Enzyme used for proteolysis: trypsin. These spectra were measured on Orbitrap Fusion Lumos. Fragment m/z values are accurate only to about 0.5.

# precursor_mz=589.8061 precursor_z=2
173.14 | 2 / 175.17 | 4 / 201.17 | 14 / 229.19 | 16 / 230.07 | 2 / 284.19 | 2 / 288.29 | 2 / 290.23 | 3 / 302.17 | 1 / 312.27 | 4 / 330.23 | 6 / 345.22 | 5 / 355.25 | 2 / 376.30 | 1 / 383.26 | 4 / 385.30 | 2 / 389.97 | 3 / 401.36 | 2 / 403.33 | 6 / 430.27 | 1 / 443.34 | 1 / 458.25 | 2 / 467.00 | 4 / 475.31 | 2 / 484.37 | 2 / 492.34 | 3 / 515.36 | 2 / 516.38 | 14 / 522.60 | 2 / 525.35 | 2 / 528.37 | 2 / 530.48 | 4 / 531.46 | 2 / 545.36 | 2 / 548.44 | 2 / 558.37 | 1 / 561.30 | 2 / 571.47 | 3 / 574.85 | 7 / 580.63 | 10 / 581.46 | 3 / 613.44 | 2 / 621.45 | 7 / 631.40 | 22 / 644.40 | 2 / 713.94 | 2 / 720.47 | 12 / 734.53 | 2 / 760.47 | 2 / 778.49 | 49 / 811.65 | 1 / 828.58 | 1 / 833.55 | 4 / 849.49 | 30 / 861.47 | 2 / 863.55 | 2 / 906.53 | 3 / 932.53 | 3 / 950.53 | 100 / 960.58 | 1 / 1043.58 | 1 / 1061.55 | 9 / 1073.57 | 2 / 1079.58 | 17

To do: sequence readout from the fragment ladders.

Converting the precursor at m/z 589.8061 (2+) to neutral mass gives 1177.598 Da.

y-ion ladder, read starting at the C-terminus, from H2O plus a proton (19.018):
y1 175.17: +156.15 = R
y2 290.23: +115.06 = D
y3 403.33: +113.10 = L/I
y4 516.38: +113.05 = L/I
y5 631.40: +115.02 = D
y6 778.49: +147.09 = F
y7 849.49: +71.00 = A
y8 950.53: +101.04 = T
y9 1079.58: +129.05 = E
The last y ion falls 99.02 short of MH+, which corresponds to V

b series read N-terminus first; origin at a proton (1.007):
b2 229.19: +228.18 = a gap, perhaps D + L/I, or E + V, or M + P, or N + N
b3 330.23: +101.04 = T

The matching sequence is VETAFDLLDR, which has a calculated mass of 1177.598 Da. The mass differences alone cannot distinguish L from I.

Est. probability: 99%
Fragment matches: 175.17 y1, 290.23 y2, 403.33 y3, 516.38 y4, 631.40 y5, 778.49 y6, 389.97 y6 2+, 849.49 y7, 950.53 y8, 1079.58 y9, 229.19 b2, 330.23 b3, 932.53 y8-H2O, 1061.55 y9-H2O, 312.27 b3-H2O, 383.26 b4-H2O, 201.17 a2, 861.47 a8, 580.63 prec-H2O 2+